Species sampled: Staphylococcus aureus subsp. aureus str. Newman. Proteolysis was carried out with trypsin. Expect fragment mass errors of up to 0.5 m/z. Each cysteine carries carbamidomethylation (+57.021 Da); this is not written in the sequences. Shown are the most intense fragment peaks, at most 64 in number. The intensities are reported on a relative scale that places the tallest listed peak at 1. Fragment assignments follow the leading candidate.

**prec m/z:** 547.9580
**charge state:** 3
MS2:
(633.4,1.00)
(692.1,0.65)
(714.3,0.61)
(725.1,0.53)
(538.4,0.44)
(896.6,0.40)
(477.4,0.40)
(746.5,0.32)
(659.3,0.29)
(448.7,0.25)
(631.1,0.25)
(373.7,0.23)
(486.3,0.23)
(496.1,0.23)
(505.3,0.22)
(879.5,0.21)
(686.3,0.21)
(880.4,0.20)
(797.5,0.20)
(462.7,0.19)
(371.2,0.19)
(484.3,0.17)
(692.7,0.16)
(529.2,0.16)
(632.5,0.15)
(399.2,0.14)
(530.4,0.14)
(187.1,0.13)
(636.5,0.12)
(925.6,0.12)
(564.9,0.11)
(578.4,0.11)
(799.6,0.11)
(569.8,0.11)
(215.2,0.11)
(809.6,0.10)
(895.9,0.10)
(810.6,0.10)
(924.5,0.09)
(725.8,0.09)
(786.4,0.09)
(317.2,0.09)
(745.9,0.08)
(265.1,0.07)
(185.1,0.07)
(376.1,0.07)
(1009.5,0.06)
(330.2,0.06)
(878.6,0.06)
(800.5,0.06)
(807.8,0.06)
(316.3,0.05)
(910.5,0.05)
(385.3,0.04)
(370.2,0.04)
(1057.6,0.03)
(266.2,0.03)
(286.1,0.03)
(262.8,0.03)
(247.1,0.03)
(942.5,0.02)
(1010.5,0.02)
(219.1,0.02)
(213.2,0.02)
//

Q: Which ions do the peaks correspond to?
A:
185.1  y1+
371.2  y2+
486.3  y3+
633.4  y4+
317.2  y4++
746.5  y5+
538.4  y8++
714.3  y11++
215.2  b2+
797.5  b7+
399.2  b7++
896.6  b8+
448.7  b8++
1009.5  b9+
505.3  b9++
636.5  b11++
1057.6  y8-H2O+
878.6  b8-H2O+
879.5  b8-NH3+
1010.5  b9+ iso1

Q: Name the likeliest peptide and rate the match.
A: TLSK(+8)ETEVIFDWR(+10) - confident, 99%